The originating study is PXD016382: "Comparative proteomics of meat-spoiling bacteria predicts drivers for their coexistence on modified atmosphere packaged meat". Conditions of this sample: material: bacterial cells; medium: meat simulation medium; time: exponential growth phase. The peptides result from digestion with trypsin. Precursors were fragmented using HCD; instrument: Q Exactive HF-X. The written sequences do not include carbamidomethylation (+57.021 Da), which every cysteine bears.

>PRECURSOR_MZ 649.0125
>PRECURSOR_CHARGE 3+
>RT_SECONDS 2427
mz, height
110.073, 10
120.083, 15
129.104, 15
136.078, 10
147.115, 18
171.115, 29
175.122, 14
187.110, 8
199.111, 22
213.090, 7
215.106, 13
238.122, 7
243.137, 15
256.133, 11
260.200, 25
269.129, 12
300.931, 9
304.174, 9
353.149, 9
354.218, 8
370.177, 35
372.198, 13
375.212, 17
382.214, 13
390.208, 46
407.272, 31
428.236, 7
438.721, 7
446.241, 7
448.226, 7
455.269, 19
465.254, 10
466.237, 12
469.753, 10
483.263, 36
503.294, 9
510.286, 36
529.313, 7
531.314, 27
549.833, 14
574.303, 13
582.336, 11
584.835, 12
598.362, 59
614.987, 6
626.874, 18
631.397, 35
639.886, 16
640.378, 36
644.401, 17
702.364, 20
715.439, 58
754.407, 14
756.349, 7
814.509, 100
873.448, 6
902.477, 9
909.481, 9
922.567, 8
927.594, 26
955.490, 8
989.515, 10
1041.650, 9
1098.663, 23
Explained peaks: 120.083 [imm. F], 175.122 [y1], 304.174 [b6 2+], 428.236 [b8 2+], 446.241 [y4], 469.753 [b9-H2O 2+], 510.286 [b5], 574.303 [y5], 702.364 [y6], 754.407 [b7], 902.477 [y8], 989.515 [y9]
Peptide call: RNPAAPFTTSSLQQEAAR (0.99)
PTMs: none
Share of listed intensity explained: 14%
Bond coverage: 10 of 17
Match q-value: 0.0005
Source protein: DNA topoisomerase 1 (topA, A0A1D2KVS2)
Organism: Brochothrix thermosphacta
Stretches of unproven order: R1-A5, S11-L12, E15-A17
Probably mixed in: TPGNIVAIRPMK/2 at m/z 648.89, with 147.115 [y1], 199.111 [b2], 256.133 [b3], 370.177 [b4], 375.212 [y3], 483.263 [b5], 531.314 [y4], 582.336 [b6], 644.401 [y5], 715.439 [y6], 814.509 [y7], 927.594 [y8], 1098.663 [y10]